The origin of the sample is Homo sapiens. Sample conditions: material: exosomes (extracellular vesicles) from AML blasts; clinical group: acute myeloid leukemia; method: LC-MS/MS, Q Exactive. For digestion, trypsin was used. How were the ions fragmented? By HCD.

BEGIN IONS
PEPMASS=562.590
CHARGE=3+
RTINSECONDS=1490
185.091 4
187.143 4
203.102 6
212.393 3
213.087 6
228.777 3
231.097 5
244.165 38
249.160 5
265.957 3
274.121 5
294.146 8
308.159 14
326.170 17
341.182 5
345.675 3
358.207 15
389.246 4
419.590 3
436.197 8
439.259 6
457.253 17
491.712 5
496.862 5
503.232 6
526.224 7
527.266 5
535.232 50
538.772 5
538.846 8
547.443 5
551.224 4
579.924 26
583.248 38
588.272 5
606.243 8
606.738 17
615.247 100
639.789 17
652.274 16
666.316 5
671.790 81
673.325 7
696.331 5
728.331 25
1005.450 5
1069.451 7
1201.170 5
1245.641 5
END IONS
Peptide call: ETILC[+57.0215]SSDKTDM[+15.9949]NR
Confidence: 0.99
Monoisotopic mass: 1684.7396 Da | Matched intensity: 68% | Bonds covered: 8 of 13 | Source protein: Calsyntenin-1 (CLSTN1, O94985) | Position in protein: 402-415 | Observed mass: 1684.748 Da | Stretches of unproven order: E1-T2, S7-K9, M12-R14
Annotation: {"615.247": "y10++", "671.790": "y11++", "535.232": "y9++", "583.248": "y10-CH4SO++", "728.331": "y12++", "326.170": "b3-H2O", "639.789": "y11-CH4SO++", "606.738": "y10-NH3++", "652.274": "y5", "606.243": "y10-H2O++", "436.197": "y3", "1069.451": "y9", "526.224": "y9-H2O++", "503.232": "y9-CH4SO++", "203.102": "a2", "213.087": "b2-H2O", "439.259": "b4-H2O", "231.097": "b2", "491.712": "y8++", "274.121": "internal-LC[+57.0215]", "696.331": "y12-CH4SO++", "588.272": "y5-CH4SO", "551.224": "y4"}